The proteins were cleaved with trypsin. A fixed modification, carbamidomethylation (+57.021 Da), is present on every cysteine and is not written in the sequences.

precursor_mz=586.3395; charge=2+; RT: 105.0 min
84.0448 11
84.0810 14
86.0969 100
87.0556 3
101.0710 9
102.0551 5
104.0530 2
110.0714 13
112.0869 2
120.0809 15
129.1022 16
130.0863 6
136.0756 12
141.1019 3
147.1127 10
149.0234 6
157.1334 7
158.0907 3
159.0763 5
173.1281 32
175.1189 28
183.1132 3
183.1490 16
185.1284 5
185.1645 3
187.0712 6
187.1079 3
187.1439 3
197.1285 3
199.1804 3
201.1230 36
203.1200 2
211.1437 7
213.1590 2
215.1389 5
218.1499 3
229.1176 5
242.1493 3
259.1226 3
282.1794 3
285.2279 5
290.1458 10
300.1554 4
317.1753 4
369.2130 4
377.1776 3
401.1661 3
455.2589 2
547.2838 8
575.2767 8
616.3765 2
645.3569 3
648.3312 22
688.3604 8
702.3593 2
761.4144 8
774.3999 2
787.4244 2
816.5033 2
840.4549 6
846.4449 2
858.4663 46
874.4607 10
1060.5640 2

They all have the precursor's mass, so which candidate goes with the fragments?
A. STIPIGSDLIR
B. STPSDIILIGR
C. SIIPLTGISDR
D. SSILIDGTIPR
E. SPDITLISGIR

Answer: C
For the b and y ions, the match counts are 1 for A, 1 for B, 8 for C, 2 for D and 1 for E.

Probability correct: 0.99
Ion assignments:
- y1, 175.1189
- y2, 290.1458
- y3, 377.1776
- y5, 547.2838
- y6, 648.3312
- y7, 761.4144
- y8, 858.4663
- b2, 201.1230
- y1-NH3, 158.0907
- y8-H2O, 840.4549
- b2-H2O, 183.1132
- a2, 173.1281
- int. TG, 159.0763
- int. IP-CO, 183.1490
- int. LT-CO, 187.1439
- int. LT-H2O, 197.1285
- int. IP, 211.1437
- int. LT, 215.1389
- int. PLTG, 369.2130
- immonium L/I, 86.0969
- immonium R-NH3, 112.0869